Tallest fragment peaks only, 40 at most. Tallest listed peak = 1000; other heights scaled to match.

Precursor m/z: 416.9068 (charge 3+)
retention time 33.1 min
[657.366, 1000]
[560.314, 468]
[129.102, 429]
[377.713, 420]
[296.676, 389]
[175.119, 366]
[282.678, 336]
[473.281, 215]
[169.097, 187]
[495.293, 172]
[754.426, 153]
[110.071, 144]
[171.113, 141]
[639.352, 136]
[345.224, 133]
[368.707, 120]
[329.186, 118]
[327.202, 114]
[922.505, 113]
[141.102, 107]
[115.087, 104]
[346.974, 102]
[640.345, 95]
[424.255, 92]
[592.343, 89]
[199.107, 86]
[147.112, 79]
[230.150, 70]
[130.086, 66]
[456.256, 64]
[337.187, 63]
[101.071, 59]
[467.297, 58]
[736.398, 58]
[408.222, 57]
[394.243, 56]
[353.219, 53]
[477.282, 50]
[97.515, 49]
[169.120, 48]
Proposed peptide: PTKPAPPSQAVR
Confidence: almost certain, 99%
Mass error: -0.0 ppm | Explained intensity: 76% | Source protein: RGG repeats nuclear RNA binding protein C (RGGC, Q9LVT8) | Residues: 44-55 | Taxon: Arabidopsis thaliana | Precursor neutral mass: 1247.699 Da | Cleavage: one end was not made by the enzyme | Stretches of unproven order: P1-T2, A10-V11
Matched peaks:
y1: 175.119
y3: 345.224
y4: 473.281
y5: 560.314
y6: 657.366
y6++: 329.186
y7: 754.426
y7++: 377.713
y9: 922.505
b2: 199.107
b3: 327.202
b4: 424.255
b5: 495.293
b6: 592.343
b6++: 296.676
y4-NH3: 456.256
y6-H2O: 639.352
y6-NH3: 640.345
y7-H2O++: 368.707
b5-H2O: 477.282
a2: 171.113
a5: 467.297
int PA-CO: 141.102
int PA: 169.097
int TK: 230.150
int KPAP: 394.243
imm. Q: 101.071

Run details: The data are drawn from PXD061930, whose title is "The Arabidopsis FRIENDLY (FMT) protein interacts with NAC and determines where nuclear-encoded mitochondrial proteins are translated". The sample was taken from Arabidopsis thaliana. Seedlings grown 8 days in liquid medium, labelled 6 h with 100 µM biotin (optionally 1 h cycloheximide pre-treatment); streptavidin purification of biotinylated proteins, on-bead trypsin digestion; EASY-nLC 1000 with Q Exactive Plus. The sample: material: seedlings; time: 8 days growth, 6 h biotin labelling; medium: liquid medium; extract: streptavidin-purified biotinylated proteins, on-bead trypsin digest. Protein digestion was performed with trypsin. The instrument was Q Exactive Plus.